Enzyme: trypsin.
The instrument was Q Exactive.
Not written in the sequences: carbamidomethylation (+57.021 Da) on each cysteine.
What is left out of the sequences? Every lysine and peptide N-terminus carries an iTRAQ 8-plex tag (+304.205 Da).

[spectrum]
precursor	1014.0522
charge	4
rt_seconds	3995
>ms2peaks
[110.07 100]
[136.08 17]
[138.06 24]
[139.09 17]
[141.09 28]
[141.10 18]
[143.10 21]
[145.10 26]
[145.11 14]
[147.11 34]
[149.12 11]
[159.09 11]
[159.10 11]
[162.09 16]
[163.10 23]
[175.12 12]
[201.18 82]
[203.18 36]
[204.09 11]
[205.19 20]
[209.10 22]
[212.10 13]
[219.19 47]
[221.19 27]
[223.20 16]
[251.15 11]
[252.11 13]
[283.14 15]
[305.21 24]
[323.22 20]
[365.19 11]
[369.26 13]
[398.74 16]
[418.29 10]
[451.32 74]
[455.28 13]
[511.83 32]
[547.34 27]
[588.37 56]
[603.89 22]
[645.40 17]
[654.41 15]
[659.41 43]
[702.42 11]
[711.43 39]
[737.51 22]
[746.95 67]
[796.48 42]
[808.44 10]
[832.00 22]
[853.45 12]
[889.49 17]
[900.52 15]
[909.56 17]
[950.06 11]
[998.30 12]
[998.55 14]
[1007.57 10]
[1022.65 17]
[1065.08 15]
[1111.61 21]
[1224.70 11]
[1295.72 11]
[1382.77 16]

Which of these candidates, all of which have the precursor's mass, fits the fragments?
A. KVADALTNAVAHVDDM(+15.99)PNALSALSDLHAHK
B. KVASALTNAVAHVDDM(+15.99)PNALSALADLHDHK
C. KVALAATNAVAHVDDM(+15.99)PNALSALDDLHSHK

The peptide is KVADALTNAVAHVDDM(+15.99)PNALSALSDLHAHK (A).

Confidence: 99%
Fragment matches: 110.07: immonium H, 209.10: int AH, 212.10: int PN, 251.15: int LH, 283.14: int PNA, 305.21: intact tag, 369.26: b1^2+, 398.74: y4^2+, 451.32: y1, 455.28: y5^2+, 511.83: b4^2+, 547.34: b5^2+, 588.37: y2, 603.89: b6^2+, 645.40: b7-H2O^2+, 654.41: b7^2+, 659.41: y3, 702.42: b8-H2O^2+, 711.43: b8^2+, 737.51: b1, 746.95: b9^2+, 796.48: y4, 832.00: b11^2+, 853.45: b19^3+, 889.49: y14^2+, 900.52: b12^2+, 909.56: y5, 950.06: b13^2+, 1007.57: b14^2+, 1022.65: b4, 1065.08: b15^2+, 1111.61: y7, 1224.70: y8, 1295.72: y9, 1382.77: y10